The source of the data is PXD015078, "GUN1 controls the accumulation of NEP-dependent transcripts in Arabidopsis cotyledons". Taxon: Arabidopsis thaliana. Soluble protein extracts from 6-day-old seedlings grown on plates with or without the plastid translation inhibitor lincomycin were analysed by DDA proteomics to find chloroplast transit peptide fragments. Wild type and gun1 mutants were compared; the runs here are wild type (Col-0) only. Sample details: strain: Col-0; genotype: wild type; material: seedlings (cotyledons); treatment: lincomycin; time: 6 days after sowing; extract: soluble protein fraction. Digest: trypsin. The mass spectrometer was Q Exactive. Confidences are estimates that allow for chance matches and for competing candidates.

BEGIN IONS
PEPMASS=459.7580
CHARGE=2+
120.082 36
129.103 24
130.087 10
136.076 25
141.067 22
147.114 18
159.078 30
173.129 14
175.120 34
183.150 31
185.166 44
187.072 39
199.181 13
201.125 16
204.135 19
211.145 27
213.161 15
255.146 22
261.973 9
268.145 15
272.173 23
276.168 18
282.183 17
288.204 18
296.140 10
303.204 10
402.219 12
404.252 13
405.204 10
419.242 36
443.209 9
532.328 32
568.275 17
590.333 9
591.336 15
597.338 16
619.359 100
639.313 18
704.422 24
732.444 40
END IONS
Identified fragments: 175.12 is y1; 272.17 is y2; 419.24 is y3; 532.33 is y4; 619.36 is y5; 732.44 is y6; 187.07 is b2; 255.15 is y2-NH3; 402.22 is y3-NH3; 159.08 is a2; 173.13 is int. LS-CO; 201.13 is int. LS; 120.08 is immonium F
Proposed sequence: GELSIFPR (almost certain)
Modified residues: none
Elemental formula: C42H67N11O12
Bond coverage: 6 of 7
Observed mass: 917.501 Da